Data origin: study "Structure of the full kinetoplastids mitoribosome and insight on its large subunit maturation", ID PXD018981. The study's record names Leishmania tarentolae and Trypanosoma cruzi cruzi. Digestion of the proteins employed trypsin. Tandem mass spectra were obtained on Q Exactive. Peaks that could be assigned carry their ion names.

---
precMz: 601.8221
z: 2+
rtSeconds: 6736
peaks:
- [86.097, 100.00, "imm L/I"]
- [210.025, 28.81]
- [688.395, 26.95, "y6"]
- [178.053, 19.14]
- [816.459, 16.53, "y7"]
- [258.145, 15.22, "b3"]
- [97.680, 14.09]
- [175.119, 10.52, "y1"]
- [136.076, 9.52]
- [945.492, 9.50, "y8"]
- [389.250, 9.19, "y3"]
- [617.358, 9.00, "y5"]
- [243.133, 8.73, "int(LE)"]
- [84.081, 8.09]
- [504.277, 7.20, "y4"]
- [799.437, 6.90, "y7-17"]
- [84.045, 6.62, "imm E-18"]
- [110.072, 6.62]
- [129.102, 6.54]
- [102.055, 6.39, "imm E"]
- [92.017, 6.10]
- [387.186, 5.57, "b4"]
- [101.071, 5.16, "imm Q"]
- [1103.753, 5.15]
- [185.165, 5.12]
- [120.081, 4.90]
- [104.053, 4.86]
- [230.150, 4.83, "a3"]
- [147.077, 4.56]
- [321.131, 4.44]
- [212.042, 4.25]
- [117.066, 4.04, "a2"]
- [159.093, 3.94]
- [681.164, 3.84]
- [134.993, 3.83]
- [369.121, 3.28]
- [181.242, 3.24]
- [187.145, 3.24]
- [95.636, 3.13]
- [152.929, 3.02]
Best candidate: SGLEQALDTLR (secure)
Modified residues: none
Molecular formula: C50H87N15O19
Calculated mass: 1201.6303 Da
Cleavages seen: 7 of 10
Protein match: Methyltransferase domain-containing protein (LtaPh_3402200, A0A640KX16)
Protein positions: 863-873
Species: Leishmania tarentolae
Stretches of unproven order: S1-L3, T9-L10